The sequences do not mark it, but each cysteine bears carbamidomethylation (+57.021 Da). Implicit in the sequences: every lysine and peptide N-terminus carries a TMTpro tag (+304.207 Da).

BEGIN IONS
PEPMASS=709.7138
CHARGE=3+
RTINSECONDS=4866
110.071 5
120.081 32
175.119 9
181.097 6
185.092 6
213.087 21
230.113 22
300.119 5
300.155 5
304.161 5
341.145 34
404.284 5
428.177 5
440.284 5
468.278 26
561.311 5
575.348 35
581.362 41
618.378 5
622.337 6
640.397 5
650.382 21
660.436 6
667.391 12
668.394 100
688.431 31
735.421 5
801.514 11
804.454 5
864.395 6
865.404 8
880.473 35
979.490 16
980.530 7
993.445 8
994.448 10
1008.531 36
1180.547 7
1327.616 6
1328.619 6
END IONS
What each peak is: 175.119: y1 +R, 304.161: y2 +E, 993.445: y8, 404.284: b1 +V, 575.348: b3 +GN, 688.431: b4 +I, 801.514: b5 +L, 660.436: a4, 120.081: F immonium
ID: VGNILFSVETQTTEER
Chance of being right: 99%
Runners-up: none
Mass error: +0.7 ppm
Bonds covered: 7 of 15
From protein: Tetratricopeptide repeat protein 13 (TTC13, Q8NBP0)
Location: 699-714
Species: Homo sapiens
Measured neutral mass: 2126.120 Da
Order not shown by the fragments: G2-N3, F6-V8, E9-E14

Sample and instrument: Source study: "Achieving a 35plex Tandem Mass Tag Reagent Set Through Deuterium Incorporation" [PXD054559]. The sample is from Homo sapiens. Recorded for this sample: material: cells. Digest: trypsin. Dissociation method: HCD.